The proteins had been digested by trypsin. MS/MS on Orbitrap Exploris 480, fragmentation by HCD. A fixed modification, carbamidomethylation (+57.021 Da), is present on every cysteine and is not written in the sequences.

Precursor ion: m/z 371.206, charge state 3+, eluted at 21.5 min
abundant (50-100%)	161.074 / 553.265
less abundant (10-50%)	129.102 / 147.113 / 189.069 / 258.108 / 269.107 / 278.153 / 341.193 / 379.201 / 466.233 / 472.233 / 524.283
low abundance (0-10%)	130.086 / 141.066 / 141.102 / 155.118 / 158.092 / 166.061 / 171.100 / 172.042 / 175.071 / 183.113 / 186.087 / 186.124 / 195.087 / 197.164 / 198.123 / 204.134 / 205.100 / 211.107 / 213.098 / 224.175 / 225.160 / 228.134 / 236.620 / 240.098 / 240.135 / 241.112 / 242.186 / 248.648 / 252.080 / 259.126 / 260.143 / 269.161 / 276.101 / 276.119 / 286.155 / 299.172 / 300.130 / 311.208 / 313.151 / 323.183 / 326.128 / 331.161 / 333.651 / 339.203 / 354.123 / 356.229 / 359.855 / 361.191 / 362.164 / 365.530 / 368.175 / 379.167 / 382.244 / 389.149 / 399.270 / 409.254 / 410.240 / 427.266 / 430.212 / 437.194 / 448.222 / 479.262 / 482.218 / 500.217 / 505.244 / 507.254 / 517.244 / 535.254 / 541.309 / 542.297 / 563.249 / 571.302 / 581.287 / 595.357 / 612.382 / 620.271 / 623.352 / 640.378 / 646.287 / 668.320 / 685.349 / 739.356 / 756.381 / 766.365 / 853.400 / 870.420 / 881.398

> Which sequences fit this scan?
KLNANVMHGK
Estimated probability: 99%

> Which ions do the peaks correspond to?
129.102 y1-H2O; 130.086 y1-NH3; 147.113 y1; 171.100 y3 2+; 186.124 y2-H2O; 204.134 y2; 224.175 b2-H2O; 225.160 b2-NH3; 236.620 y4 2+; 242.186 b2; 286.155 y5 2+; 299.172 int. LNA; 300.130 int. NAN; 323.183 y3-H2O; 326.128 int. MHG; 339.203 b3-NH3; 341.193 y3; 356.229 b3; 365.530 prec-NH3 3+; 368.175 int. VMH; 399.270 a4; 409.254 b4-H2O; 410.240 b4-NH3; 427.266 b4; 472.233 y4; 482.218 int. NVMH; 524.283 b5-NH3; 541.309 b5; 571.302 y5; 612.382 a6; 623.352 b6-NH3; 640.378 b6; 668.320 y6-NH3; 685.349 y6; 739.356 y7-NH3; 756.381 y7; 853.400 y8-NH3; 870.420 y8